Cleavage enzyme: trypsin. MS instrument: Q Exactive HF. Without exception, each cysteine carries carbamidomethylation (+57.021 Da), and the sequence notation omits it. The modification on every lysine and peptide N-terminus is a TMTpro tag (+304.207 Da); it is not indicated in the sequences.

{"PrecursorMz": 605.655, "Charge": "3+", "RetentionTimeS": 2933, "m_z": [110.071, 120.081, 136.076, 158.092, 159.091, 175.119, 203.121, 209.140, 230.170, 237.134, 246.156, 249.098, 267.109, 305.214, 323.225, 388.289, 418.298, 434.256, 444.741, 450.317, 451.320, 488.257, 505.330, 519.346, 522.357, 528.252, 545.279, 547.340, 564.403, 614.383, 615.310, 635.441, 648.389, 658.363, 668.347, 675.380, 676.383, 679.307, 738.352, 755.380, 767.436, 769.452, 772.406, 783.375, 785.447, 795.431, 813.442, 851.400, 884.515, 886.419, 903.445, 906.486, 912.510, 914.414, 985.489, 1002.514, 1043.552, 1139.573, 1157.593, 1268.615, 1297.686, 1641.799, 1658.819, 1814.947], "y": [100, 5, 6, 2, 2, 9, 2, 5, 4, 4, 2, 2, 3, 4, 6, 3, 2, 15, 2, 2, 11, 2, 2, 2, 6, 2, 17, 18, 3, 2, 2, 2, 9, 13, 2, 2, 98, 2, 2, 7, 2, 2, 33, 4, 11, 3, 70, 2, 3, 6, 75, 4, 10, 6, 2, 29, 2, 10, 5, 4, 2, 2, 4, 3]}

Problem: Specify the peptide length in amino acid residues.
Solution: Residue count: 13.

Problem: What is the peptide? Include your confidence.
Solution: EIEHVMNLGNQAR
Probability correct: 0.99
Runners-up: none

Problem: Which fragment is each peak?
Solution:
- immonium H, 110.07
- y(1)-NH3+, 158.09
- y(1)+, 175.12
- int HV-CO, 209.14
- int HV, 237.13
- y(2)+, 246.16
- int EH-H2O, 249.10
- int EH, 267.11
- whole tag, 305.21
- b(1)+, 434.26
- y(4)+, 488.26
- a(2)+, 519.35
- y(5)-NH3+, 528.25
- y(5)+, 545.28
- b(2)+, 547.34
- a(3)+, 648.39
- y(6)+, 658.36
- b(3)+, 676.38
- y(7)-NH3+, 755.38
- y(7)+, 772.41
- a(4)+, 785.45
- b(4)-H2O+, 795.43
- b(4)+, 813.44
- a(5)+, 884.52
- y(8)-NH3+, 886.42
- y(8)+, 903.45
- b(5)+, 912.51
- y(9)-NH3+, 985.49
- y(9)+, 1002.51
- b(6)+, 1043.55
- y(10)+, 1139.57
- b(7)+, 1157.59
- y(11)+, 1268.62
- prec+, 1814.95

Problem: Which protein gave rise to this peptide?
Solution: Kinesin-like protein KIF3C (Kif3c, O55165), residues 190 to 202.

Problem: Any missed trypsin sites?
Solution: None.